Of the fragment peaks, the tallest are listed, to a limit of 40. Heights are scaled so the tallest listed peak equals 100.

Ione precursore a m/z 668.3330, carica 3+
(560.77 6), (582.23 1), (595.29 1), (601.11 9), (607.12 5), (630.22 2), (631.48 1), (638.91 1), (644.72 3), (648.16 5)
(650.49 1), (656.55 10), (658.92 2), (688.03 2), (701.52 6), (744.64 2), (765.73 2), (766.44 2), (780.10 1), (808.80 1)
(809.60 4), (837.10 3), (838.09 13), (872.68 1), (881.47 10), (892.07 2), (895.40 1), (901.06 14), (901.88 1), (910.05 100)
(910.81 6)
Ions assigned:
701.52: y(12)++
765.73: y(13)++
809.60: y(14)++
838.09: y(15)++
881.47: y(16)++
910.05: y(17)++
607.12: y(17)+++
901.06: y(17)-H2O++
601.11: b(13)++ or y(17)-H2O+++
Call: AIGSGSEGAQQTLQEVYHK (90%)
Mods: none; Formula: C85H135N25O31; Explained intensity: 74%; Protein: Proteasome subunit alpha type (BEMITA_LOCUS10551, A0A9P0AHK7); Location: 169-187; Organism: Bemisia tabaci; Observed mass: 2001.977 Da; Stretches of unproven order: A1-I2, G8-K19

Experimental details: The analysed material came from Bemisia tabaci. Sample details: material: whole adult insects; medium: cotton seedlings. Enzyme: trypsin. Note that the instrument was LTQ Orbitrap Velos. Fragments were measured at unit resolution, so match them within 0.5 m/z.